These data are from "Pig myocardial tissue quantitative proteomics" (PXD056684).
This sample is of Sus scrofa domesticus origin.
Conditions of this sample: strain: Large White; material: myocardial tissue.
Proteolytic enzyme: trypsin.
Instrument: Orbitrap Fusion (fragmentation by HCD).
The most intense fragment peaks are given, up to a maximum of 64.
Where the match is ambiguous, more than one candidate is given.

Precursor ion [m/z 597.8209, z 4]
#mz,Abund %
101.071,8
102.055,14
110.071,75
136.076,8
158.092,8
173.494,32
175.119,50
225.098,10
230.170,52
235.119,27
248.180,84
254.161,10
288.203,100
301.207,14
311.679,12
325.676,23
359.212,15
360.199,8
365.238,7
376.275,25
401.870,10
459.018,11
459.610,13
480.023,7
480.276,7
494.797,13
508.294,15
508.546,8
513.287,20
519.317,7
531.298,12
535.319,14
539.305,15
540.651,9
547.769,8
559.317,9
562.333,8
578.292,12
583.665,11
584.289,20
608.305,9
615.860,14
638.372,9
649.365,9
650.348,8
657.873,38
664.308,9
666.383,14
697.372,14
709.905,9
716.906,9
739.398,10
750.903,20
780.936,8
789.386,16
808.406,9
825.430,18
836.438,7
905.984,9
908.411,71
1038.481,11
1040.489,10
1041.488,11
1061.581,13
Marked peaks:
* 110.071 = imm(H)
* 175.119 = y1
* 657.873 = y11 2+
* 750.903 = y13 2+
* 789.386 = b8
* 539.305 = y4
* 102.055 = imm(E)
* 1061.581 = y9
* 531.298 = y9 2+
* 578.292 = b5
* 905.984 = y17 2+
* 649.365 = y11-NH3 2+
* 638.372 = y5
* 158.092 = y1-NH3
* 101.071 = imm(Q)
Best match: (+42.01)-TLPHSPGGVGEPRPPQTVQVHR
Confidence: 90%
Elemental formula: C104H166N34O31 | Calculated monoisotopic mass: 2387.2458 Da | Mass error: +3.6 ppm | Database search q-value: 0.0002 | Observed mass: 2387.254 Da | Order not fixed by the main ion series: T1-S5, P6-G8, G10-E11, P12-R13, P14-T17, Q19-H21